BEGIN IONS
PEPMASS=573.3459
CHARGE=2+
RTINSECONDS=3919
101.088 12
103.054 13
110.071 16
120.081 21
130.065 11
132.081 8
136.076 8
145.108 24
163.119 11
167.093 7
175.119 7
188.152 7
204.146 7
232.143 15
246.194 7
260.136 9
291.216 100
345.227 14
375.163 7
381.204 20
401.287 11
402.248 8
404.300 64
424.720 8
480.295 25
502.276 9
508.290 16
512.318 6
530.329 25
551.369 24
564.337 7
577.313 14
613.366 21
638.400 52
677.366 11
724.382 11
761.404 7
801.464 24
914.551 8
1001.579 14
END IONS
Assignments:
291.216,y1
404.300,y2
551.369,y3
638.400,y4
801.464,y5
914.551,y6
232.143,b1
345.227,b2
508.290,b3
577.313,b4-H2O
724.382,b5-H2O
204.146,a1
480.295,a3
564.337,prec-H2O++
120.081,imm. F
136.076,imm. Y
145.108,tag ion
ID: [iTRAQ4plex]-SLYSFIK[iTRAQ4plex] (confidence 99%)
Modifications: an iTRAQ 4-plex tag on the N-terminus and an iTRAQ 4-plex tag on K7
Monoisotopic mass: 1144.6736 Da
Matched intensity: 63%
Protein match: Annexin A4 (ANXA4, P09525)
Residues: 294-300
Observed mass: 1144.677 Da
Order not shown by the fragments: none

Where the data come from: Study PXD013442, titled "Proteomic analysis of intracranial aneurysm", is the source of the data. The analysed material came from Homo sapiens. The proteins were cleaved with trypsin. These are HCD spectra acquired on LTQ Orbitrap.